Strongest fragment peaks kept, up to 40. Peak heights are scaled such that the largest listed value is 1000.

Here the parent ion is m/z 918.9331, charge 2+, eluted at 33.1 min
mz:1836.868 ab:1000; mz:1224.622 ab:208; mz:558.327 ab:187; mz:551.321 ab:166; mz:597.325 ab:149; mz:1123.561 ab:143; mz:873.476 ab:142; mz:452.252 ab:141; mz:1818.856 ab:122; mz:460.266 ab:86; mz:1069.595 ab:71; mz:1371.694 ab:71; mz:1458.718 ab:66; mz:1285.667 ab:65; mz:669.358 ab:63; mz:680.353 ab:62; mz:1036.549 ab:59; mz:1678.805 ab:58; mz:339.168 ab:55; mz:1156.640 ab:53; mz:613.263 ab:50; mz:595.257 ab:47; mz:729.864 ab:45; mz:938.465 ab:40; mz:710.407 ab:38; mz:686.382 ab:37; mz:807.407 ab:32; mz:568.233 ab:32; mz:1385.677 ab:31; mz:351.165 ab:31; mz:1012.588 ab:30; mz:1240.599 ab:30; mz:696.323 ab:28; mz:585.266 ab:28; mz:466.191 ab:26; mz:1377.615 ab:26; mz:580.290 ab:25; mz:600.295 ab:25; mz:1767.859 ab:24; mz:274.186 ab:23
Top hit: ASGYTFTSYD(+57.02)INWVR
Probability: 35%
Other contenders: other (prob. 65%)
Ion assignments: 274.186 (y2); 460.266 (y3); 729.864 (y11++); 1377.615 (b12); 1458.718 (y11); 1678.805 (y13); 1836.868 (precursor)

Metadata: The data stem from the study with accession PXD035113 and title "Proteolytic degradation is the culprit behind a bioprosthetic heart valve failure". Organism of origin: Homo sapiens. Proteins were proteolysed with trypsin. Spectrometer: maXis.